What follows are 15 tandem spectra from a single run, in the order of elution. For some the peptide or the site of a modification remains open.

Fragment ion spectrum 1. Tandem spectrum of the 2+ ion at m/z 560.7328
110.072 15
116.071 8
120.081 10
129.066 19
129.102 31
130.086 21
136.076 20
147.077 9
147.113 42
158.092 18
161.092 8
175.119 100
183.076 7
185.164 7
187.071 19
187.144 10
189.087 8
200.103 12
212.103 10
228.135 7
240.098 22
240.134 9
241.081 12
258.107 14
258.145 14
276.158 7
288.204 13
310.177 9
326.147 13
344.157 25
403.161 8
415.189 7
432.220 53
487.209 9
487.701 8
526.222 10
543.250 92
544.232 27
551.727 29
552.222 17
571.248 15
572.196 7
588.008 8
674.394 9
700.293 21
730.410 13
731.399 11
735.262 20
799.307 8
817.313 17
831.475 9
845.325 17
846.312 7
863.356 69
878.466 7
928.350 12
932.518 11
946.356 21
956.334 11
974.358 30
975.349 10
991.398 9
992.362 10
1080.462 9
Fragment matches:
  863.356 y7
  147.113 y1
  129.102 y1-H2O
  974.358 b8
  551.727 parent-H2O^2
  240.098 b2-H2O
  700.293 y6
  946.356 a8
  130.086 y1-NH3
  136.076 immonium Y
  817.313 a7
  552.222 parent-NH3^2
  845.325 b7
  258.107 b2
  258.145 y2-H2O
  241.081 b2-NH3
  956.334 b8-H2O
  991.398 y8
  487.209 y8-H2O^2
  487.701 y8-NH3^2
  403.161 b3-H2O
  276.158 y2
  572.196 b4
Peptide matches: {"EQYEAMAEK with a sodium ion in place of a proton (+21.982 Da) (unlocalised)": "90%"}

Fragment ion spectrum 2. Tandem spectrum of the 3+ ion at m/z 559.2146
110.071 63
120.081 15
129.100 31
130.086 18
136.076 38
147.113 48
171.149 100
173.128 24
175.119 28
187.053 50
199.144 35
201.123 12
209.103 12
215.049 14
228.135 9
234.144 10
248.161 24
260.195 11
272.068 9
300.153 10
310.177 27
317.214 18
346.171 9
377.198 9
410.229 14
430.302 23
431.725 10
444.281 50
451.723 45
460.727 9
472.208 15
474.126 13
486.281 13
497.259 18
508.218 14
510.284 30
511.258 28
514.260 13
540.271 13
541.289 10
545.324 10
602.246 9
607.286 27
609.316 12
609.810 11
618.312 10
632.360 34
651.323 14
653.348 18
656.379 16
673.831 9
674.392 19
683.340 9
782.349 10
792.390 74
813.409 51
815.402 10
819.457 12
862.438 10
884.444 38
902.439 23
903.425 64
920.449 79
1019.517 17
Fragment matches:
  110.071 immonium H
  187.053 a2
  147.113 y1
  129.100 y1-H2O
  130.086 y1-NH3
  120.081 immonium F
  651.323 y5
  215.049 b2
  514.260 y4
  782.349 y6
  377.198 y3
  602.246 y9^2
Peptide matches: {"C[Pyro-carbamidomethyl]AEENC[Carbamidomethyl]FMHHTEK": "75%"}

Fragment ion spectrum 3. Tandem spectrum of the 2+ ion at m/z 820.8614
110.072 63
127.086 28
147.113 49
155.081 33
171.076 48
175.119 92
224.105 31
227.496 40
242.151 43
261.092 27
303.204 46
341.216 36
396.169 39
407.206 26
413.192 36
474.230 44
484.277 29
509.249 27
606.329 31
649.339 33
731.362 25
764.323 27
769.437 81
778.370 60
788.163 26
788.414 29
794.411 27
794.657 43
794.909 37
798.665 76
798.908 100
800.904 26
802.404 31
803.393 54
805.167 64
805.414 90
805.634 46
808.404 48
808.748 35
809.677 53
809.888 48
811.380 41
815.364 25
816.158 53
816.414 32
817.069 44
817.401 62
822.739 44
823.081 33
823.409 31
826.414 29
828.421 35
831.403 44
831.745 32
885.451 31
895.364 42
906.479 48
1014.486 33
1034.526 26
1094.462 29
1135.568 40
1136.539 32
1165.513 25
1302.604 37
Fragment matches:
  175.119 y1
  778.370 y6
  906.479 y7
  811.380 parent-H2O^2
  1135.568 y9
  649.339 y5
  509.249 y8-NH3^2
  261.092 b2
  1034.526 y8
  407.206 y3
Peptide matches: {"MEDETQKELETMR selected as M+1": "70%"}

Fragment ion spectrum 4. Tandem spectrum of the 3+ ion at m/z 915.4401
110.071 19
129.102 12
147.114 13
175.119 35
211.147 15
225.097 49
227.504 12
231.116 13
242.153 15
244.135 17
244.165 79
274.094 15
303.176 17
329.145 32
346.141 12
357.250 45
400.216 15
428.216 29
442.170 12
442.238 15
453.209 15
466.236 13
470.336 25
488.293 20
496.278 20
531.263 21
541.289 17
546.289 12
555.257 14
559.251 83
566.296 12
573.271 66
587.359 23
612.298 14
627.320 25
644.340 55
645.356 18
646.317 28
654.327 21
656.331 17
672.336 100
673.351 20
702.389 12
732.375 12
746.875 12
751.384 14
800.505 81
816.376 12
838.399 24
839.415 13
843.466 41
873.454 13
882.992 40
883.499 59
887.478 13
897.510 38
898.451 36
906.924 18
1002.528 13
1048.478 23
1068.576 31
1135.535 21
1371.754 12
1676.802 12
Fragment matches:
  225.097 b2
  843.466 y8
  1068.576 y10
  838.399 b15^2
  110.071 immonium H
  645.356 y6
  541.289 b10^2
  400.216 y4-NH3
  453.209 b4
  873.454 b8
  147.114 y1
  566.296 b5
  546.289 y5
  129.102 y1-H2O
Peptide matches: {"SHIDIIHGHAAFTC[Carbamidomethyl]DPQPTVEVNGK selected as M+1": "85%"}
Modified residues: carbamidomethylation on C14; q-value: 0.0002

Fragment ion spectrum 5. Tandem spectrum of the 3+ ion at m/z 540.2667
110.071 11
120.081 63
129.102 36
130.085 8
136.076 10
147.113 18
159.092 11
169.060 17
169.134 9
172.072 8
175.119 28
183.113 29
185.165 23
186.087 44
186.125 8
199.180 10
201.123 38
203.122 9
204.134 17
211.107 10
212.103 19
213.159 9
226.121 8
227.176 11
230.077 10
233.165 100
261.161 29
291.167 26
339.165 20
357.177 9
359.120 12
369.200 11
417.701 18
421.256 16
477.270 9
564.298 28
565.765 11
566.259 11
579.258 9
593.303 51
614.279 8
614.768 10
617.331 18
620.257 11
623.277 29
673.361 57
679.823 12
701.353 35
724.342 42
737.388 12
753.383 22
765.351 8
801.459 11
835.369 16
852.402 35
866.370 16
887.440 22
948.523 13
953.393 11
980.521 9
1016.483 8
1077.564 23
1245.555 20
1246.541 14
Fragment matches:
  233.165 a2
  120.081 immonium F
  129.102 y1-H2O
  701.353 y7
  623.277 y11^2
  261.161 b2
  564.298 y6
  291.167 y3
  887.440 y8
  1245.555 y11
  147.113 y1
  204.134 y2
  679.823 y12^2
  359.120 int. N[Deamidated]NE
  565.765 y10^2
  159.092 immonium W
  110.071 immonium H
  614.768 y11-NH3^2
  477.270 y5
  1016.483 y9
  186.125 y2-H2O
  130.085 y1-NH3
  614.279 y11-H2O^2
Peptide matches: {"IFIN[Deamidated]NEWHSSVSGK": "55%", "IFINN[Deamidated]EWHSSVSGK": "45%"}
The fragments leave the site open.
Species: Bos taurus

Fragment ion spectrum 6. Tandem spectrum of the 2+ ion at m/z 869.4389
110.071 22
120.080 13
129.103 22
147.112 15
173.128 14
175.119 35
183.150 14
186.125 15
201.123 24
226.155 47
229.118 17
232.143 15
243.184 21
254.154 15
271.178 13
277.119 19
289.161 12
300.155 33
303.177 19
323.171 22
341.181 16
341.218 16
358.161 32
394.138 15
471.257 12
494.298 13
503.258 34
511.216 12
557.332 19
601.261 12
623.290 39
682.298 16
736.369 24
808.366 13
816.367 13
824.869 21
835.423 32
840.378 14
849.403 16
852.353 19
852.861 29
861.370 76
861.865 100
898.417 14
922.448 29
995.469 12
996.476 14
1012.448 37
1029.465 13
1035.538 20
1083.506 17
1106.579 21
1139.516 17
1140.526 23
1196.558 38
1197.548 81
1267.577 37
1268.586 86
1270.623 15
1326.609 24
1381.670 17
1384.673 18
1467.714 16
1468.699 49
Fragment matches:
  1268.586 y14 M+1
  623.290 y7
  1196.558 y13
  1267.577 y14
  175.119 y1
  736.369 y8
  1140.526 y12 M+1
  1139.516 y12
  1467.714 y16
  232.143 y2
  996.476 y10 M+1
  289.161 y3
  995.469 y10
Peptide matches: {"RISIAGGSC[Carbamidomethyl]VIGGGYGGR selected as M+1": "90%"}
Modified residues: carbamidomethylation on C9; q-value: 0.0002

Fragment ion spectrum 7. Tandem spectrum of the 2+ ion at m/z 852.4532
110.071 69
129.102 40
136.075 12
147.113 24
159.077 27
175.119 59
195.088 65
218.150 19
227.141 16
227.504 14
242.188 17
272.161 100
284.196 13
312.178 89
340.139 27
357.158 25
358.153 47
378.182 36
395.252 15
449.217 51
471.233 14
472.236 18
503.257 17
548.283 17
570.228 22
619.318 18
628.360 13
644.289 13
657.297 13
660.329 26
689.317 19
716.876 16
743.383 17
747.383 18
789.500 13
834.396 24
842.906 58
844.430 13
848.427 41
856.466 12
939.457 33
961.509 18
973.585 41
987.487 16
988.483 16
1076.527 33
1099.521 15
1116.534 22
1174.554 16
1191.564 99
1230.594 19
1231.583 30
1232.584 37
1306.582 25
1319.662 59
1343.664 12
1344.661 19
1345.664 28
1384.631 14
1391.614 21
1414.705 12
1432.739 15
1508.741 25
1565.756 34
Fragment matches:
  272.161 b3
  1191.564 y11
  1319.662 y12
  449.217 y4
  848.427 y8
  129.102 y1-H2O
  378.182 y3
  1076.527 y10
  159.077 b2
  660.329 y12^2
  147.113 y1
  218.150 y2
  747.383 y7
  619.318 y6
  961.509 y9
  472.236 int. LKDD
  743.383 b7
  548.283 y5
  716.876 y13^2
  1174.554 y11-NH3
  1432.739 y13
  628.360 b6
  856.466 b8
Peptide matches: {"SALLKDDITQAVAC[Carbamidomethyl]AK": "99%"}
Modified residues: carbamidomethylation on C14; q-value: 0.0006

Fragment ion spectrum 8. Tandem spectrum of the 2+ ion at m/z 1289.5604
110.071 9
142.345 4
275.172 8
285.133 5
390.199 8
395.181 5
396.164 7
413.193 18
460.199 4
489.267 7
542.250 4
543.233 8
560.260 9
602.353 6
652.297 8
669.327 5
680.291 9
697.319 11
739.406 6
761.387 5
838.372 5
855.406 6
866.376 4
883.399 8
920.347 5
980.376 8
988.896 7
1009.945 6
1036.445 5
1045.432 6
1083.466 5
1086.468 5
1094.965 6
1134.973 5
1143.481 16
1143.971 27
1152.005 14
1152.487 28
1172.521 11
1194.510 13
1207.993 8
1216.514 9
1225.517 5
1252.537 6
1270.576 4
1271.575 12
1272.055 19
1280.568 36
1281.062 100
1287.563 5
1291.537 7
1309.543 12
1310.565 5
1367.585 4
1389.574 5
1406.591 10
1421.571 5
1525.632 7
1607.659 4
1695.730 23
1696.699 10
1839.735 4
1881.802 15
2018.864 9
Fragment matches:
  1281.062 parent-NH3^2
  1280.568 parent-H2O^2
  1152.487 b19^2
  1143.971 b19-NH3^2
  1695.730 y16
  413.193 b3
  1143.481 b19-H2O^2
  1881.802 y17
  1152.005 y20^2
  1194.510 y11
  1309.543 y12
  697.319 b5
  1216.514 b21^2
  2018.864 y18
  110.071 immonium H
  680.291 b5-NH3
  560.260 b4
  275.172 y3
  980.376 b16-NH3^2
  543.233 b4-NH3
  1207.993 b21-NH3^2
  883.399 b6
  390.199 y4
  489.267 y5
  1291.537 y12-H2O
  1525.632 y14
  396.164 b3-NH3
  988.896 b16^2
  602.353 y6
  855.406 a6
  1045.432 b17^2
  739.406 y7
  1009.945 y18^2
  1094.965 b18^2
  1252.537 b10-NH3
  395.181 b3-H2O
  1083.466 y19^2
  1225.517 y21^2
  920.347 b15^2
  669.327 a5
  1036.445 b17-H2O^2
  285.133 int. FH
  1086.468 b18-NH3^2
  542.250 b4-H2O
  1367.585 b11-NH3
  866.376 b6-NH3
  1839.735 b15
Peptide matches: {"QFHFHWGITDDC[Carbamidomethyl]GSEHLVDGAK with a sodium ion in place of a proton (+21.982 Da); the site is not settled": "90%"}

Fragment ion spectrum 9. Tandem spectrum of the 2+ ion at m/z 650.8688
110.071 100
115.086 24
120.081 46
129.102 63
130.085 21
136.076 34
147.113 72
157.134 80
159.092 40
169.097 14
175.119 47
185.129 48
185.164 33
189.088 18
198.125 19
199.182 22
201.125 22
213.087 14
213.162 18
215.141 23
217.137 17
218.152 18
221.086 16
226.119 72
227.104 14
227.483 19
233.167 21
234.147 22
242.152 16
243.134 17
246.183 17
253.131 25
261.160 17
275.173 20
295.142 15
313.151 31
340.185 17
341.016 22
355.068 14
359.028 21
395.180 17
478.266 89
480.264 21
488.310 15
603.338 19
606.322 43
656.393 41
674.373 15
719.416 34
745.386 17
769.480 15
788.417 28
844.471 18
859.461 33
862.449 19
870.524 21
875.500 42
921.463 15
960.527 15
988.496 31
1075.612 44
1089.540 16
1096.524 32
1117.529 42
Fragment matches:
  478.266 y4
  147.113 y1
  226.119 b2
  129.102 y1-H2O
  120.081 immonium F
  1075.612 y11
  606.322 y6
  875.500 y9
  719.416 y7
  313.151 b3
  234.147 y2
  130.085 y1-NH3
  198.125 a2
  242.152 int. IGA
  295.142 b3-H2O
Peptide matches: {"PQSIGVIGAPFSK": "99%"}
Modified residues: none; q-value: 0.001; Species: Bos taurus

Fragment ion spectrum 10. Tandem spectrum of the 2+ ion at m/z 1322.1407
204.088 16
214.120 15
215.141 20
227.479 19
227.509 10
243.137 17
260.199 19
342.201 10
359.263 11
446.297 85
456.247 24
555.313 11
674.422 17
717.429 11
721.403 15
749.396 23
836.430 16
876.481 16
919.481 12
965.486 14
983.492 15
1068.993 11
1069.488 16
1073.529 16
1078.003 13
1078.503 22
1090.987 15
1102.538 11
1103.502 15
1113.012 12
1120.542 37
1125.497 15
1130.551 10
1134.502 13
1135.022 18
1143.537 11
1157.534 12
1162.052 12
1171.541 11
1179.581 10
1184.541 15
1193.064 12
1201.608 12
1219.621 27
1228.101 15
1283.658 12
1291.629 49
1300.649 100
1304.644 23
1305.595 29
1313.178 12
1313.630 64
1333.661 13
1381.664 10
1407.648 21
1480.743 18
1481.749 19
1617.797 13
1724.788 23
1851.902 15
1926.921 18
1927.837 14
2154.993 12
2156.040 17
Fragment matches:
  446.297 y4
  1313.630 parent-NH3^2
  1120.542 b10
  1219.621 b11
  456.247 b4
  749.396 b7
  1724.788 b15
  1407.648 y12-NH3
  215.141 a2
  260.199 y2
  1481.749 b13 M+1
  1480.743 b13
  243.137 b2
  836.430 b8
  1090.987 b19-NH3^2
  214.120 int. VN
  721.403 a7
  983.492 b9
  965.486 b9-H2O
  1333.661 b12
  1134.502 b20-NH3^2
  919.481 y8
  1201.608 b11-H2O
  359.263 y3
  555.313 b5
  717.429 y6
  1102.538 b10-H2O
  342.201 b3
Peptide matches: {"EIVNVGHSFHVNFEDSDN[Deamidated]RSVLK": "90%"}
Modified residues: deamidation on N18

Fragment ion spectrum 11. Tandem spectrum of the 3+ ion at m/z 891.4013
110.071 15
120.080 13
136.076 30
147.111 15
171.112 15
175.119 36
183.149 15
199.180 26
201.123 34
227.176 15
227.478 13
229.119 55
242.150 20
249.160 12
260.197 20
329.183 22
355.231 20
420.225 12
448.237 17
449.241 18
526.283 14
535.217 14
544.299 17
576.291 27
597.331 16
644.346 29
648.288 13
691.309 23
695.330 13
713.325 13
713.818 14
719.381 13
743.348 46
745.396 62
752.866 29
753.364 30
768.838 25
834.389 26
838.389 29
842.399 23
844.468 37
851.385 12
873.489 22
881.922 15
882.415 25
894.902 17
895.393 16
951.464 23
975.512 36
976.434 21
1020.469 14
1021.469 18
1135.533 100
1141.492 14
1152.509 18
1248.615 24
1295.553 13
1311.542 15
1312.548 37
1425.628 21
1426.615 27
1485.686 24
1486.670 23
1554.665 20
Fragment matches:
  229.119 b2
  743.348 y12^2
  175.119 y1
  201.123 a2
  136.076 immonium Y
  838.389 y6
  576.291 y4
  1485.686 y12
  691.309 y5
  951.464 y7
  976.434 y16^2
  894.902 y15^2
  110.071 immonium H
  120.080 immonium F
  851.385 y14^2
Peptide matches: {"VEYPTMYSTDPENGHIFN[Deamidated]C[Carbamidomethyl]IQR": "90%"}
Modified residues: deamidation on N18 and carbamidomethylation on C19; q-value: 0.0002

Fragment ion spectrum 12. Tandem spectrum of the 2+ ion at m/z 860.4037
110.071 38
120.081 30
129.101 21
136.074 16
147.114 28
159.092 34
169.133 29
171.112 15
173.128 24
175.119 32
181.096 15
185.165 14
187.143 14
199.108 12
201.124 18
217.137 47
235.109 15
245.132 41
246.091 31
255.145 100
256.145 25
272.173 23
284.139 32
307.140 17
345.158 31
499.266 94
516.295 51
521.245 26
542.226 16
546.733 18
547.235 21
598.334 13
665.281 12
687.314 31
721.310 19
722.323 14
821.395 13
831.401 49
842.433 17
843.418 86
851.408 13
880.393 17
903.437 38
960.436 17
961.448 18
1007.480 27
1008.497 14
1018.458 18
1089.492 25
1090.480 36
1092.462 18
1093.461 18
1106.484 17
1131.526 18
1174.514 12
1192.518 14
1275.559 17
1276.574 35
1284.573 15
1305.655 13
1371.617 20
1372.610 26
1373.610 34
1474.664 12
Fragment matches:
  831.401 y7
  217.137 a2
  245.132 b2
  1373.610 y11 M+1
  159.092 immonium W
  147.114 y1
  1372.610 y11
  521.245 y4
  1089.492 y9
  129.101 y1-H2O
  1275.559 y10
  960.436 y8
Peptide matches: {"LMTPWEEPNVMQDK selected as M+2": "99%"}
Modified residues: none; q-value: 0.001; Species: Bos taurus

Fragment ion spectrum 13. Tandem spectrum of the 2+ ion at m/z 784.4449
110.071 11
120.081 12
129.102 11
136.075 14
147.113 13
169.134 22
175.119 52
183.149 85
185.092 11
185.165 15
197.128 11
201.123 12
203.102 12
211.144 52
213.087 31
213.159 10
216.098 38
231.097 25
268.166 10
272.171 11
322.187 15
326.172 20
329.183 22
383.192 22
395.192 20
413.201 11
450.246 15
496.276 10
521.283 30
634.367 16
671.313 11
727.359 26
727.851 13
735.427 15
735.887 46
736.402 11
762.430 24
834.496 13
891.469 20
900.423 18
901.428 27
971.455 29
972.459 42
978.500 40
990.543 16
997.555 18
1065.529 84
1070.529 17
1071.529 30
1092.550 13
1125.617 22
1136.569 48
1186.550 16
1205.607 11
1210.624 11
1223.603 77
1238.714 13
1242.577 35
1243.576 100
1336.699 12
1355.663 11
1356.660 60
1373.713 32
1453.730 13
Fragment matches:
  175.119 y1
  216.098 b2
  1125.617 y9
  329.183 b3
  997.555 y8
  735.427 y6
  136.075 immonium Y
  834.496 y7
  272.171 y2
  110.071 immonium H
Peptide matches: {"SQLLQYVHNLVPR selected as M+1": "90%"}
Modified residues: none; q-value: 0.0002; Species: Bos taurus

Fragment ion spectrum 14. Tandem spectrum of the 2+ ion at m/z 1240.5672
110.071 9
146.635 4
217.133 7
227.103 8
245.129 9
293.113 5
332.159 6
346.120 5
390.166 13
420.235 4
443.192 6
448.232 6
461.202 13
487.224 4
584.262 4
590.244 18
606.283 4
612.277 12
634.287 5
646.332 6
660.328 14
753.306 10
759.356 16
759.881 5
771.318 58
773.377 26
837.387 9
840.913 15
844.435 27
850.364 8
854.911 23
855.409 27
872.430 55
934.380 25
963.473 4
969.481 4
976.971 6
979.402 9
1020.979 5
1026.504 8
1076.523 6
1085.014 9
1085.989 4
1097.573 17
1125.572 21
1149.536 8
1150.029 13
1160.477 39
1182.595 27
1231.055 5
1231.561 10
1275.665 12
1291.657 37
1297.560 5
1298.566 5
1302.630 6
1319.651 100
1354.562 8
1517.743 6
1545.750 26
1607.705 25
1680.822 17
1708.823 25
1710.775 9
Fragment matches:
  1319.651 b11
  771.318 y6
  872.430 b6
  1160.477 y9
  1291.657 a11
  1182.595 b10
  844.435 a6
  855.409 b6-NH3
  1545.750 b13
  773.377 b13^2
  1708.823 b14
  934.380 y7
  1607.705 y14
  854.911 b14^2
  1125.572 b9
  590.244 int. PFSEE
  1097.573 a9
  1680.822 a14
  660.328 b11^2
  461.202 int. PFSE
  390.166 int. PEY
  1150.029 b19^2 M+1
  612.277 b4
  753.306 y6-H2O
  1231.561 parent-NH3^2
  110.071 immonium H
  1085.014 b18^2
  245.129 int. PF
  1354.562 y11
  227.103 int. PE
  1026.504 b8
  1149.536 b19^2
  217.133 int. PF-CO
  332.159 int. PFS
  976.971 b16^2
  448.232 int. PGVGH
  1302.630 b11-NH3
  293.113 y2-H2O
  634.287 int. PEYPF
  1231.055 parent-H2O^2
  969.481 b7
Peptide matches: {"RYYEFLPGVGHPEYPFSEEY selected as M+1": "99%"}
Modified residues: none; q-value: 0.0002; Species: Bos taurus

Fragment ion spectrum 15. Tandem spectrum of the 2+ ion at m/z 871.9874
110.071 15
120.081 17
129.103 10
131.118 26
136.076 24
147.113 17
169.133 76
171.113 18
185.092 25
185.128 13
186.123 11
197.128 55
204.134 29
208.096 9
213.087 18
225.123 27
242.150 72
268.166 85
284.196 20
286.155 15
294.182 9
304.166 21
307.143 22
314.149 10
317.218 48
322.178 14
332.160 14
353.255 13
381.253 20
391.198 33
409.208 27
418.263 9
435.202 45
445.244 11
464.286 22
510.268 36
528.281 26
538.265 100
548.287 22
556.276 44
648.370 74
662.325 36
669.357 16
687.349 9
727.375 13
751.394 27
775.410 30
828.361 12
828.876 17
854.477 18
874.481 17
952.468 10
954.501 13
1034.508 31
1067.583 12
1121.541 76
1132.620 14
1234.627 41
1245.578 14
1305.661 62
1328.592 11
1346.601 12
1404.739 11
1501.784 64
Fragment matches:
  268.166 b3
  169.133 a2
  197.128 b2
  381.253 b4
  147.113 y1
  954.501 b9
  353.255 a4
  727.375 b7
  1067.583 b10
  129.103 y1-H2O
Peptide matches: {"PVALSC[Carbamidomethyl]VLNIGAC[Carbamidomethyl]KLK": "75%"}

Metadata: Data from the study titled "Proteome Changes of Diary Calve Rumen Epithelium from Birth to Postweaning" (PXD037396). Sample source (organism): Bos taurus. Conditions of this sample: strain: Holstein; material: rumen epithelium. Proteolysis was carried out with trypsin. How were the spectra acquired? On Q Exactive HF, using HCD.